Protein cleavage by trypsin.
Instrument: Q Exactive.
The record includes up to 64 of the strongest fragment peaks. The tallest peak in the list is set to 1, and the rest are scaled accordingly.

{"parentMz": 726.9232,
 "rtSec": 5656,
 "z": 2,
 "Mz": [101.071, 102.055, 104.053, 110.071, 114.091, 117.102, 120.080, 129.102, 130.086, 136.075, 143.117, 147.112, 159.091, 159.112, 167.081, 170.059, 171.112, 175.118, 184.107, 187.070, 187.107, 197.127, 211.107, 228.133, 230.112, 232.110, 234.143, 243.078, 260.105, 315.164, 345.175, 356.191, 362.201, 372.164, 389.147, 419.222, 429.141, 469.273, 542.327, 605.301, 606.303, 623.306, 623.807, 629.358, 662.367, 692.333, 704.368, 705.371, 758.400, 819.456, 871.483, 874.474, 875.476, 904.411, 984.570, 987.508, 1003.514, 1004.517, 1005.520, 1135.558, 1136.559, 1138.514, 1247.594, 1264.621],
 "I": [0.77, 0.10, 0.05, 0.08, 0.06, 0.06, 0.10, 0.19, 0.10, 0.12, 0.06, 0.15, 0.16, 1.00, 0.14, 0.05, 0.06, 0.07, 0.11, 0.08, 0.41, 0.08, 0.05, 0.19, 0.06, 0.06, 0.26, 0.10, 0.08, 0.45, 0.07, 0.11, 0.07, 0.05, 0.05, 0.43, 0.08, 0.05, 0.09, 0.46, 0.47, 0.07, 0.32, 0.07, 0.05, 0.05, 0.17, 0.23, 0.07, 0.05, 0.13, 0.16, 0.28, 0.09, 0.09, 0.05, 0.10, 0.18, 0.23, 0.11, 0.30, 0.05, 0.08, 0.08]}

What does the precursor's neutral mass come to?
Result 1451.832 Da; calc: (m/z − 1.00728) × 2.

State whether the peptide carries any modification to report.
No modifications to list.

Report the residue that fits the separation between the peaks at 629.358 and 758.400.
Difference 129.042, in line with glutamate (E) (residue mass 129.043).

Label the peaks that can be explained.
147.112 is y1 +K; 542.327 is y5; 629.358 is y6 +S; 758.400 is y7 +E; 871.483 is y8 +L; 984.570 is y9 +I; 228.133 is b2 +VQ; 356.191 is b3 +Q; 469.273 is b4 +L; 129.102 is y1-H2O; 130.086 is y1-NH3; 315.164 is y3-NH3; 211.107 is b2-NH3; 101.071 is Q immonium; 102.055 is E immonium

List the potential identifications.
VQQLILESPLGQK
Estimated probability: 99%

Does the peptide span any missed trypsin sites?
None present.

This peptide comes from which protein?
leucine--tRNA ligase (LARS2, A0A671WA09), residues 890 to 902.

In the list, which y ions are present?
y1, y5, y6, y7, y8 and y9.